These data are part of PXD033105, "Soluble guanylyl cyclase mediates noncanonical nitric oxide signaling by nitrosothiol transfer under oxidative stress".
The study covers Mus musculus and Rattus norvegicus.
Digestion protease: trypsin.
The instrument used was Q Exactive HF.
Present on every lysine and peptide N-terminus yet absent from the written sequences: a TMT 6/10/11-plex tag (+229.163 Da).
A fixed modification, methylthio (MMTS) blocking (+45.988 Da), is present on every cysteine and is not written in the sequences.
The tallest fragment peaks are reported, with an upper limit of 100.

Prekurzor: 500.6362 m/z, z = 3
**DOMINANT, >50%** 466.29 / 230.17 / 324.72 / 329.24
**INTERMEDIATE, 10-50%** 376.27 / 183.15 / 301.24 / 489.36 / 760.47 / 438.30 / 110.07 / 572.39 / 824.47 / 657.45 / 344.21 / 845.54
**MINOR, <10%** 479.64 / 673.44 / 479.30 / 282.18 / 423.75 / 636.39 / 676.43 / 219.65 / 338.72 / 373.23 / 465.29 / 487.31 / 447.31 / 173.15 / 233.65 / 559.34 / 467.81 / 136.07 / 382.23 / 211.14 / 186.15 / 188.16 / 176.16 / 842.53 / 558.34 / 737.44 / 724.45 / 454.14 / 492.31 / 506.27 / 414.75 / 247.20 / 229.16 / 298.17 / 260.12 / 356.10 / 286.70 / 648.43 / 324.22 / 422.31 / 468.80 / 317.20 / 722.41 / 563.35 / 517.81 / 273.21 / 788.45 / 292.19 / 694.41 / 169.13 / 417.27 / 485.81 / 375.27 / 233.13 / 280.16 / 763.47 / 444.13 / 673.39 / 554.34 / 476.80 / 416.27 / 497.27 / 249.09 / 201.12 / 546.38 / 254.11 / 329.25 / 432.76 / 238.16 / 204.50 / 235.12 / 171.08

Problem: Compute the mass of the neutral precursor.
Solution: A neutral mass of 1498.887 Da follows from (m/z − 1.00728) × 3.

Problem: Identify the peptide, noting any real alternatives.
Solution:
* VHPISTM(+15.99)IK, probability 99%

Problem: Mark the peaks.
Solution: 110.07 immonium H | 183.15 PI-CO internal | 201.12 IS internal | 211.14 PI internal | 230.17 cleaved tag | 233.65 b_2^2+ | 235.12 HP internal | 249.09 TM(+15.99) internal | 280.16 PIS-H2O internal | 282.18 b_3^2+ | 298.17 PIS internal | 301.24 a_1 | 329.24 b_1 | 338.72 b_4^2+ | 373.23 b_5-H2O^2+ | 376.27 y_1 | 382.23 b_5^2+ | 423.75 b_6-H2O^2+ | 432.76 b_6^2+ | 438.30 a_2 | 466.29 b_2 | 479.30 prec-CH4SO^3+ | 479.64 prec-CH4SO^3+ M+1 | 485.81 y_7-CH4SO^2+ | 489.36 y_2 | 497.27 b_7-H2O^2+ | 506.27 b_7^2+ | 517.81 y_7^2+ | 563.35 b_3 | 572.39 y_3-CH4SO | 636.39 y_3 | 648.43 a_4 | 673.44 y_4-CH4SO | 676.43 b_4 | 737.44 y_4 | 760.47 y_5-CH4SO | 763.47 b_5 | 824.47 y_5

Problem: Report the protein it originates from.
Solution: L-lactate dehydrogenase A chain (Ldha, P06151, Mus musculus), residues 270 to 278; the same sequence is also encoded elsewhere (other genes: 4).

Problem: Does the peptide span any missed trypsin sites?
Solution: Missed cleavages: none.